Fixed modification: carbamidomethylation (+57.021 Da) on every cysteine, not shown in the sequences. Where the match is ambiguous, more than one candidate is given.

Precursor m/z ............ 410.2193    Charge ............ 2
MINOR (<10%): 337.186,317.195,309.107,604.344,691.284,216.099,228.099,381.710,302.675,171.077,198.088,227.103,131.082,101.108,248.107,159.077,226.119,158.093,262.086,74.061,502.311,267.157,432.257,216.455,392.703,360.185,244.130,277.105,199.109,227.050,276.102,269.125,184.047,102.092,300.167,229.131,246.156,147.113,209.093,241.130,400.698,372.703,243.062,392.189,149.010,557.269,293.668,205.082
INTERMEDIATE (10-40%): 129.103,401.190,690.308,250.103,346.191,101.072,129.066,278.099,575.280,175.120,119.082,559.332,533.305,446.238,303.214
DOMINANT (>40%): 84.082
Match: GASATEKR
Match confidence: confident
Mods: none; Chemical formula: C32H58N12O13; Monoisotopic mass: 818.4246 Da; Bonds covered: 7 of 7; Protein match: 60S ribosomal protein L36 (Esi_0200_0017, D7FQH6); Protein positions: 10-17; Taxon: Ectocarpus siliculosus; Neutral mass: 818.424 Da; Peptide ends: one end was not made by the enzyme
Annotated peaks:
- 175.120: y1
- 303.214: y2
- 432.257: y3
- 533.305: y4
- 267.157: y4++
- 604.344: y5
- 302.675: y5++
- 346.191: y6++
- 381.710: y7++
- 129.066: b2
- 216.099: b3
- 158.093: y1-NH3
- 293.668: y5-H2O++
- 337.186: y6-H2O++
- 372.703: y7-H2O++
- 198.088: b3-H2O
- 269.125: b4-H2O
- 101.072: a2
- 74.061: Imm-T
- 84.082: Imm-K-NH3
- 101.108: Imm-K

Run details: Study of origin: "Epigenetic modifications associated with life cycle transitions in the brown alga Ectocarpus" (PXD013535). Taxon: Ectocarpus siliculosus. For digestion, trypsin was used. The fragmentation method was HCD, and the measurements were made on Q Exactive HF-X.